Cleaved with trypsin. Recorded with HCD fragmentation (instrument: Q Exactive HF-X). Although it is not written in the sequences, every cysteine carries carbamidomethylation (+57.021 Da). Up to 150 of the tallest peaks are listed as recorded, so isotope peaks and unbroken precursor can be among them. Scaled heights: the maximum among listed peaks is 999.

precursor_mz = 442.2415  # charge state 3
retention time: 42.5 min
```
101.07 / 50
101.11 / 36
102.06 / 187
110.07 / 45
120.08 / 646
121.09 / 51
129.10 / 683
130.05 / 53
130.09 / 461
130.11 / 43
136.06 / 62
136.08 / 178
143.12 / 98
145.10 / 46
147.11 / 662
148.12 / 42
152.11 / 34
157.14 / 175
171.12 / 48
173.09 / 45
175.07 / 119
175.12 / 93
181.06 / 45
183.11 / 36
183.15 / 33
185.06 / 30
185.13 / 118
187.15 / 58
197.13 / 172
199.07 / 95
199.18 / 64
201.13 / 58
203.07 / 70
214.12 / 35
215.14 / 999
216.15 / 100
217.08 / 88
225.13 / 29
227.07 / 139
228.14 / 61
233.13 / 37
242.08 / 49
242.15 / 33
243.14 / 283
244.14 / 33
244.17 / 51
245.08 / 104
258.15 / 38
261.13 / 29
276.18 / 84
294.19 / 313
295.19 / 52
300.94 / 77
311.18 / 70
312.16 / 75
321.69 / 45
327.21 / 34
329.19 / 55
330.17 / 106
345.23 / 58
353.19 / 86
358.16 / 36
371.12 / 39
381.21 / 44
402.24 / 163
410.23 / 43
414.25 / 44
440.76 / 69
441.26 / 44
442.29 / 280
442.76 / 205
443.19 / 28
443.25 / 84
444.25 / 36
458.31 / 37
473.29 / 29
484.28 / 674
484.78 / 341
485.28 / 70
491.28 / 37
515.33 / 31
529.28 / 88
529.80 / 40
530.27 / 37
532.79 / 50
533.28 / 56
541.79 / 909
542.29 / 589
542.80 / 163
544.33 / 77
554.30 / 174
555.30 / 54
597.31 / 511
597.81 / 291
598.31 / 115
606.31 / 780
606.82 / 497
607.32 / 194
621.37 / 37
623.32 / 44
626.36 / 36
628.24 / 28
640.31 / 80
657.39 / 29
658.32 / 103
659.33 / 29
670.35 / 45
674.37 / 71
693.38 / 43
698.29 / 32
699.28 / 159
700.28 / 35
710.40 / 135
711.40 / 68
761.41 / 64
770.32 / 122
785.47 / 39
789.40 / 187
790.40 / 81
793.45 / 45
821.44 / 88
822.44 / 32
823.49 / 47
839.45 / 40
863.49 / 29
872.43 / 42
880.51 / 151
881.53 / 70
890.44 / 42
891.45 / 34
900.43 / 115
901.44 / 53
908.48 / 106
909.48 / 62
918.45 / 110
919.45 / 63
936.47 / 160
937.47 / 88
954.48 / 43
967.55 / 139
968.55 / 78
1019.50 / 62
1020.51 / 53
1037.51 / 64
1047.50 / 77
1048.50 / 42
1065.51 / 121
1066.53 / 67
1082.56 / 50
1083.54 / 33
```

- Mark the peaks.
  147.11,y1
294.19,y2
554.30,y4
710.40,y5
823.49,y6
880.51,y7
967.55,y8
484.28,y8(2+)
541.79,y9(2+)
606.31,y10(2+)
243.14,b2
358.16,b3
129.10,y1-18
130.09,y1-17
276.18,y2-18
693.38,y5-17
863.49,y7-17
532.79,y9-18(2+)
533.28,y9-17(2+)
597.31,y10-18(2+)
225.13,b2-18
215.14,a2
330.17,a3
143.12,GL-28 internal
171.12,GL internal
175.07,DS-28 internal
185.06,DS-18 internal
203.07,DS internal
217.08,ED-28 internal
227.07,ED-18 internal
233.13,PY-28 internal
245.08,ED internal
258.15,SGL internal
261.13,PY internal
414.25,SGLR internal
101.11,imm. K
102.06,imm. E
120.08,imm. F
136.08,imm. Y
121.09,imm. F+i
130.11,y1-18+i
148.12,y1+i
216.15,a2+i
244.14,b2+i
295.19,y2+i
484.78,y8(2+)+i
485.28,y8(2+)+2i
542.29,y9(2+)+i
542.80,y9(2+)+2i
597.81,y10-18(2+)+i
598.31,y10-18(2+)+2i
606.82,y10(2+)+i
607.32,y10(2+)+2i
711.40,y5+i
968.55,y8+i

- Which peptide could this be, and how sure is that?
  {"LEDSGLRPYFK": "confident"}

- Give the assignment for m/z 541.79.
  The peak at m/z 541.79 is y9(2+): the last 9 residues (DSGLRPYFK), charge 2+.

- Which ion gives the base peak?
  The peak at m/z 215.14 is a2: the first 2 residues (LE), charge 1+, minus CO.

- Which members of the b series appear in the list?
  b2 and b3.

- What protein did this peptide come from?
  Noncanonical pyrimidine nucleotidase, YjjG family (pynN, A0A1D2L2L1, Brochothrix thermosphacta), residues 133 to 143.